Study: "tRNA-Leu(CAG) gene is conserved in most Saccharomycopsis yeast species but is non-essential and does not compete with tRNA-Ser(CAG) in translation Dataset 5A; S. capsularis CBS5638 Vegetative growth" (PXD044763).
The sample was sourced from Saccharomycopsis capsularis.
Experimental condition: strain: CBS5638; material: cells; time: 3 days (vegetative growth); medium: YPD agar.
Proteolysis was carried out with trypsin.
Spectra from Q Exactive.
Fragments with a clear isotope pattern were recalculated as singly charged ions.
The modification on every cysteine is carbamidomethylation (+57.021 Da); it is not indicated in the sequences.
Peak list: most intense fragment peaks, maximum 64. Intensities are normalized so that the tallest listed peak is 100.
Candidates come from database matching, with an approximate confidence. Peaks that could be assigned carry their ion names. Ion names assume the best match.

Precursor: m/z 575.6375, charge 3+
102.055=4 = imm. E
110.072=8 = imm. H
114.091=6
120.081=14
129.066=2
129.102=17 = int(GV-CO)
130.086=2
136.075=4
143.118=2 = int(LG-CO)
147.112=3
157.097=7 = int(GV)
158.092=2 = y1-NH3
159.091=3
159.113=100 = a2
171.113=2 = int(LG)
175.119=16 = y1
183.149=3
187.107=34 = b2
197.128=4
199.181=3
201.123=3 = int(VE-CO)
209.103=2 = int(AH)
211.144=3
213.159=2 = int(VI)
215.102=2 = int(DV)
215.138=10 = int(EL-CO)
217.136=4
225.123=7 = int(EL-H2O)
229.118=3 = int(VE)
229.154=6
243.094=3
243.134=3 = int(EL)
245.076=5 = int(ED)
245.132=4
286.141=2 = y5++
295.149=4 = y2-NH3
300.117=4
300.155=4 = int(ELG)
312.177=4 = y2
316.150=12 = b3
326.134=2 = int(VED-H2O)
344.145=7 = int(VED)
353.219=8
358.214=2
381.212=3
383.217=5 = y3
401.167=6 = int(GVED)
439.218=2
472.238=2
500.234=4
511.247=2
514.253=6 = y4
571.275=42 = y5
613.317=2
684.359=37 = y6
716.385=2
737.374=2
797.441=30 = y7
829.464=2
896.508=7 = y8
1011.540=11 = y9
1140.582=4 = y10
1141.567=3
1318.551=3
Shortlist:
1) SVELGVEDVIIGMAHR, probability 99%
Chemical formula: C74H125N21O24S | Calculated monoisotopic mass: 1723.8927 Da | Error: -1.2 ppm